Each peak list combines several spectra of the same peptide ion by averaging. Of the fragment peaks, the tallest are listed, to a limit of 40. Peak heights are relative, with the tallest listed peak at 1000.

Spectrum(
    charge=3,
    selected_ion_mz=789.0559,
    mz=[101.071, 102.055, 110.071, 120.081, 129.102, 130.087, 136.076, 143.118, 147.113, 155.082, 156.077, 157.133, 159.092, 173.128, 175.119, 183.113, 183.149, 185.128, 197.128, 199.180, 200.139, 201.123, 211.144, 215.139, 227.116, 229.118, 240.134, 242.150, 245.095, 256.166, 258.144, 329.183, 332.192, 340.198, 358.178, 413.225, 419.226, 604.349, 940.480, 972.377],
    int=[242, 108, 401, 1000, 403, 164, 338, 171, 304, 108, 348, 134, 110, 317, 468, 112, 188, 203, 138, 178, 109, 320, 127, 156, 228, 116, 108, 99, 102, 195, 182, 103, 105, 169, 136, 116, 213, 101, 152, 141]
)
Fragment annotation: 156.077 [y1 +H]; 227.116 [y2 +A]; 340.198 [y3 +I]; 940.480 [y9]; 972.377 [b10]; 240.134 [internal-GIS-H2O]; 258.144 [internal-GIS]; 101.071 [imm(Q)]; 110.071 [imm(H)]; 120.081 [imm(F)]
Candidates:
1) DGFQSN(deam)HAGGILGGISSGQQIIAH, 60%

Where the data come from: The sample originates from Escherichia coli. Peptide fragmentation: HCD.